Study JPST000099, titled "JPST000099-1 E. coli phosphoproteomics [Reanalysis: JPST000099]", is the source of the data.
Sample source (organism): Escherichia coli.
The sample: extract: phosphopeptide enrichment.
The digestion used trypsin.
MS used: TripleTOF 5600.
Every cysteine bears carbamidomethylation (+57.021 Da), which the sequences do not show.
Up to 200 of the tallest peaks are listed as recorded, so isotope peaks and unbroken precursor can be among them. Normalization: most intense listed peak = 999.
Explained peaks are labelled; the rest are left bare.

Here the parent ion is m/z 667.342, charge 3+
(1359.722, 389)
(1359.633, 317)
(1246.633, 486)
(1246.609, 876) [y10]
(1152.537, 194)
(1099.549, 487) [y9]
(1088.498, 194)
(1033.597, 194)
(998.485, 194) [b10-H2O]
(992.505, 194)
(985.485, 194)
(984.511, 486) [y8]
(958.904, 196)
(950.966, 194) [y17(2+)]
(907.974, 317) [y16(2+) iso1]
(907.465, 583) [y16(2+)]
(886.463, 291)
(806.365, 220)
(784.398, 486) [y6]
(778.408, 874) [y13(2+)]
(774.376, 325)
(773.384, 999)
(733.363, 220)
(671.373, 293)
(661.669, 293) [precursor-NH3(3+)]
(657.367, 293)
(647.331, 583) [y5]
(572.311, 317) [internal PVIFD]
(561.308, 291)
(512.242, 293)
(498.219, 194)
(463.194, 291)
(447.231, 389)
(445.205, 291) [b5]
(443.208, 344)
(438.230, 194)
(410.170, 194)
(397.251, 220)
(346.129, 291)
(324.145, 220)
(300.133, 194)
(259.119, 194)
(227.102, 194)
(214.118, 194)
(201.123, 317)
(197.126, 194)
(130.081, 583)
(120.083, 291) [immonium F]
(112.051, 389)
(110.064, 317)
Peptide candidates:
1. VSGNSPVIFDVTHALQCR: highly likely, 90%
PTMs: only the fixed ones
Molecular formula: C86H138N26O27S
Matched intensity: 37%
Bonds covered: 8 of 17
Neutral mass: 1999.004 Da
Residues the ladder does not order: G3-S5, P6-I8, V11-T12, A14-R18